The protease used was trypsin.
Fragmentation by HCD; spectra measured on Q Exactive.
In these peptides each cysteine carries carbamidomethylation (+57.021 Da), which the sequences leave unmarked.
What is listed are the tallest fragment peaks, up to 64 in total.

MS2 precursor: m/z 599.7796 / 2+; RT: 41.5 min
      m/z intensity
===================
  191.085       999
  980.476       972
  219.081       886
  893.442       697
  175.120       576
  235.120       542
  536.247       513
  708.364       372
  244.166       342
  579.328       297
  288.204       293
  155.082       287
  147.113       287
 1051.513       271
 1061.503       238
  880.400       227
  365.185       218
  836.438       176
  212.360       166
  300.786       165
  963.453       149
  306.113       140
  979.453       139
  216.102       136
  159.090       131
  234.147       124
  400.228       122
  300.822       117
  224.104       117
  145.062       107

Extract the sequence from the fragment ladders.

The precursor at m/z 599.7796, charge 2+, has a neutral mass of 1197.545 Da.

y ladder from the C-terminus, baseline water + proton = 19.018:
y1 175.120: +156.102 = R
y2 288.204: +113.084 = L/I
y4 579.328: +291.124 = a gap (could be Q + Y, in either order)
y5 708.364: +129.036 = E
y6 836.438: +128.074 = Q
y7 893.442: +57.004 = G
y8 980.476: +87.034 = S
y9 1051.513: +71.037 = A
The last y ion falls 147.04 short of MH+, which corresponds to M(+15.99)

From the N-terminus, the b series, with one proton (1.007) as its origin:
b2 219.081: +218.074 = a gap (could be A + M(+15.99), or M + S, in either order)
b3 306.113: +87.032 = S

So far the sequence reads M[Oxidation]ASGQE[291.124]LR, with masses in place of the unread parts. Any L could be I.

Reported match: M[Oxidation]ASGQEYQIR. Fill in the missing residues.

291.124 Da is YQ, whose residues add up to 291.122.
Its calculated mass is 1197.545 Da, and the precursor gives 1197.545.

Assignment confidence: 0.99
Identified fragments: 145.06 internal-SG; 155.08 b2-CH4SO; 175.12 y1; 191.09 a2; 219.08 b2; 288.20 y2; 306.11 b3; 579.33 y4; 708.36 y5; 836.44 y6; 893.44 y7; 963.45 y8-NH3; 980.48 y8; 1051.51 y9